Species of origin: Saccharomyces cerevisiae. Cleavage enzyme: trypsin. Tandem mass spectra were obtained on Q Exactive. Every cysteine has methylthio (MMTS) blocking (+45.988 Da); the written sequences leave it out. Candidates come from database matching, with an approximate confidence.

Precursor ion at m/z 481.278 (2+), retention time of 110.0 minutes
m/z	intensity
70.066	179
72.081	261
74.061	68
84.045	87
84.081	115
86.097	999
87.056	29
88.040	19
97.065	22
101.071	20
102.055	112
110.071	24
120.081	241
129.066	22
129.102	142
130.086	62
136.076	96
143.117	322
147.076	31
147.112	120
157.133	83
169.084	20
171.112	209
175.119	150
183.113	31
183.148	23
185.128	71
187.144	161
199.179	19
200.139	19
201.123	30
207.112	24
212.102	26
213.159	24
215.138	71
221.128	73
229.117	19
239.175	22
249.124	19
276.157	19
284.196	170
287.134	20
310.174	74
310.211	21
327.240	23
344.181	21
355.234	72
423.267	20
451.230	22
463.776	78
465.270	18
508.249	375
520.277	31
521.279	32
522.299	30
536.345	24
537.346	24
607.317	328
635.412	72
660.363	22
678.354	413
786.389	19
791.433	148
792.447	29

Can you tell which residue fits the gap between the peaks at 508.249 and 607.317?
It works out to 99.068, which fits valine (V) (residue mass 99.068).

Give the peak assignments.
175.119 [y(1) +R], 451.230 [y(3) +FE], 508.249 [y(4) +G], 607.317 [y(5) +V], 678.354 [y(6) +A], 791.433 [y(7) +L], 171.112 [b(2) +GL], 284.196 [b(3) +L], 355.234 [b(4) +A], 287.134 [y(2)-NH3], 143.117 [a(2)], 327.240 [a(4)], 157.133 [int(LA-CO)], 185.128 [int(LA)], 72.081 [imm V], 84.045 [imm E-H2O], 86.097 [imm L/I], 102.055 [imm E], 120.081 [imm F]

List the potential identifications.
1. GLLAVGFER	near certain

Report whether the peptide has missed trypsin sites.
No.

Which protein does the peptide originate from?
Arginine--tRNA ligase, cytoplasmic (YDR341C, Q05506), residues 197 to 205.